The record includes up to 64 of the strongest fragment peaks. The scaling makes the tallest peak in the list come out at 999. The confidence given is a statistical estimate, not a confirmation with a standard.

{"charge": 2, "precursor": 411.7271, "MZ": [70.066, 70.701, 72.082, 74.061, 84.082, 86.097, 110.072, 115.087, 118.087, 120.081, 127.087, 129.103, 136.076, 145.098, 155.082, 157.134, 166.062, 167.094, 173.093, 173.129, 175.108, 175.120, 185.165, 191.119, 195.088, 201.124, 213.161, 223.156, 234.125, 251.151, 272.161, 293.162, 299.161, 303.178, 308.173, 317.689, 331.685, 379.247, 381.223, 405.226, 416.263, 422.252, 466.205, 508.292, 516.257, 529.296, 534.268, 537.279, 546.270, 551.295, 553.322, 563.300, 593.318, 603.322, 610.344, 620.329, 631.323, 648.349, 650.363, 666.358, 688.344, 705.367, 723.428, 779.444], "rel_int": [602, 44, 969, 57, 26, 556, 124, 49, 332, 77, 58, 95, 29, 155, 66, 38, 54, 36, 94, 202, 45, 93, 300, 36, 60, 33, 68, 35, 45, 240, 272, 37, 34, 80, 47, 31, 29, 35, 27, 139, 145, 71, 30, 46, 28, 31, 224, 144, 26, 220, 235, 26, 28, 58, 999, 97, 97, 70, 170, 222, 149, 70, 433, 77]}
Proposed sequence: LHK(carb)EPGV (highly likely, 90%)
Precursor mass error: +0.1 ppm
Explained intensity: 48%
Neutral mass: 821.440 Da
Matched peaks: 118.087 y1; 175.108 y2; 272.161 y3; 251.151 b2; 422.252 b3; 551.295 b4; 648.349 b5; 705.367 b6; 405.226 b3-NH3; 534.268 b4-NH3; 631.323 b5-NH3; 688.344 b6-NH3; 223.156 a2; 127.087 PG-CO internal; 155.082 PG internal; 70.066 immonium P; 72.082 immonium V; 86.097 immonium L/I; 110.072 immonium H

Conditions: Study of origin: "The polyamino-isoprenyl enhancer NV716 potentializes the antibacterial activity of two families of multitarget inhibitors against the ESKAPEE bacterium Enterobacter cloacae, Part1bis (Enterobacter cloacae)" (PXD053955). The sample analysed here came from Enterobacter cloacae. Conditions of this sample: strain: ATCC 23355; material: cell lysate; extract: streptavidin enrichment of click-labelled proteins. Protein digestion was performed with trypsin. Measured on Q Exactive Plus. Peaks come from MaxQuant's processed lists, in which most multiply charged fragments are given as 1+.